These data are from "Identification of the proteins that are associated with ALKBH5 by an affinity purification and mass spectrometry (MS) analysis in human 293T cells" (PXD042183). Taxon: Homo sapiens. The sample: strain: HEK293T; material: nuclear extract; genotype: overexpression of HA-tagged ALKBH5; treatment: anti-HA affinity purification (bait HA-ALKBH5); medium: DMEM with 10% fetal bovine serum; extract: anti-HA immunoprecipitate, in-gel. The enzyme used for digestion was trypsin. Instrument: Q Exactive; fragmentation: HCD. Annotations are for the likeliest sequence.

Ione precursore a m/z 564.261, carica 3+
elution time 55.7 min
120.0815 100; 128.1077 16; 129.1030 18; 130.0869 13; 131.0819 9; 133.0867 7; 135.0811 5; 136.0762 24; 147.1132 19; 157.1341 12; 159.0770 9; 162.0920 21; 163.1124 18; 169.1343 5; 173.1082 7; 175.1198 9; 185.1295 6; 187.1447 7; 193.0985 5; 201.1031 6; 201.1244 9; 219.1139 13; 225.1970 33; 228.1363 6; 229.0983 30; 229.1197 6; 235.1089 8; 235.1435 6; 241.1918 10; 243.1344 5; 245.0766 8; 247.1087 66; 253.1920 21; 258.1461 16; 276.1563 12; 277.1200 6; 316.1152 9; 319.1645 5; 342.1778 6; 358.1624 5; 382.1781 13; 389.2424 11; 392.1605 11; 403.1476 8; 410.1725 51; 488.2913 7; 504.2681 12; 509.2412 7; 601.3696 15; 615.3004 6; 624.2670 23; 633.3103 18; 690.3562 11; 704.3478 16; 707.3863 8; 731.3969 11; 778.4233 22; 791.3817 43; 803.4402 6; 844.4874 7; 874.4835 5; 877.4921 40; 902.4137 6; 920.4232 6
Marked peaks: 120.08: imm. F; 247.11: b2; 410.17: b3; 791.38: y7; 229.10: b2-H2O; 136.08: imm. Y; 624.27: b5; 162.09: a1; 147.11: y1; 129.10: y1-H2O; 633.31: y5; 704.35: y6; 258.15: y2-H2O; 382.18: a3; 219.11: a2; 130.09: y1-NH3; 504.27: y4; 276.16: y2; 392.16: b3-H2O; 389.24: y3; 201.12: DL-CO internal; 131.08: SA-CO internal; 316.12: AED internal; 159.08: SA internal; 403.15: SAED internal; 245.08: ED internal; 509.24: b4; 277.12: FE internal; 229.12: DL internal; 902.41: y8-H2O; 920.42: y8; 615.30: y5-H2O; 358.16: EDL internal; 243.13: LE internal
Candidates:
#1 [Acetyl]-FGYVDFESAEDLEK	90%
Mods: acetylation on the N-terminus | Chemical formula: C77H107N15O28 | Bonds covered: 12 of 13 | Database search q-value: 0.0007 | From protein: Nucleolin (NCL, P19338) | Position in protein: 349-362